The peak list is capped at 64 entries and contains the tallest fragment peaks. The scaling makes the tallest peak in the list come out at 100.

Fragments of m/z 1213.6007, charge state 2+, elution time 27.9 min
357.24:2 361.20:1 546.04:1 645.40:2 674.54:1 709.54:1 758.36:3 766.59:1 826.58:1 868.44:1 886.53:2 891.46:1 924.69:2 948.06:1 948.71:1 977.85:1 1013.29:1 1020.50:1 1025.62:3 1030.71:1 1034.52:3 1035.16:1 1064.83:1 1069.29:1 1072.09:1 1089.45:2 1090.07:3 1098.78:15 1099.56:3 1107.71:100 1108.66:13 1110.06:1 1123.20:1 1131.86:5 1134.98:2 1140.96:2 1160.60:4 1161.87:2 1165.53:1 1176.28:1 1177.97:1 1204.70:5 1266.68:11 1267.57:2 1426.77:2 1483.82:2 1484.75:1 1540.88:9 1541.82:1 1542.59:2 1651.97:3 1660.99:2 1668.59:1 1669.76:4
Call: VIPGFMIQGGC(cam)PSGTGTGGPGHTIK, probability 99%
Mods: carbamidomethylation on C11
Chemical formula: C105H168N30O32S2
Calculated monoisotopic mass: 2425.1882 Da
Mass error: -0.6 ppm
Intensity explained: 65%
Backbone bonds with an ion: 6 of 24
Measured neutral mass: 2425.187 Da
Residues the ladder does not order: V1-I2, P3-I7, G10-C11, P12-G14, T15-K25
Fragment annotation:
357.24 2 unknown
361.20 1 unknown
546.04 1 unknown
645.40 2 unknown
674.54 1 unknown
709.54 1 unknown
758.36 3 b7
766.59 1 unknown
826.58 1 unknown
868.44 1 unknown
886.53 2 b8
891.46 1 unknown
924.69 2 unknown
948.06 1 unknown
948.71 1 unknown
977.85 1 unknown
1013.29 1 unknown
1020.50 1 unknown
1025.62 3 y11
1030.71 1 unknown
1034.52 3 unknown
1035.16 1 unknown
1064.83 1 unknown
1069.29 1 unknown
1072.09 1 unknown
1089.45 2 unknown
1090.07 3 unknown
1098.78 15 y23-H2O 2+
1099.56 3 unknown
1107.71 100 y23 2+
1108.66 13 unknown
1110.06 1 unknown
1123.20 1 unknown
1131.86 5 unknown
1134.98 2 unknown
1140.96 2 unknown
1160.60 4 b11
1161.87 2 unknown
1165.53 1 unknown
1176.28 1 unknown
1177.97 1 unknown
1204.70 5 prec-H2O 2+
1266.68 11 y14
1267.57 2 y14 isotope
1426.77 2 unknown
1483.82 2 y16
1484.75 1 unknown
1540.88 9 y17
1541.82 1 unknown
1542.59 2 unknown
1651.97 3 unknown
1660.99 2 unknown
1668.59 1 unknown
1669.76 4 unknown

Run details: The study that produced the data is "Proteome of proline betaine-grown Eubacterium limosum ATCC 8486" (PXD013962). Source species: Eubacterium limosum. Conditions of this sample: strain: ATCC 8486; material: cells; medium: defined medium with 50 mM proline betaine; treatment: growth substrate proline betaine. Protease used: trypsin. The peptides were measured on Orbitrap Fusion. The fragment scans are low resolution (about ±0.5 m/z).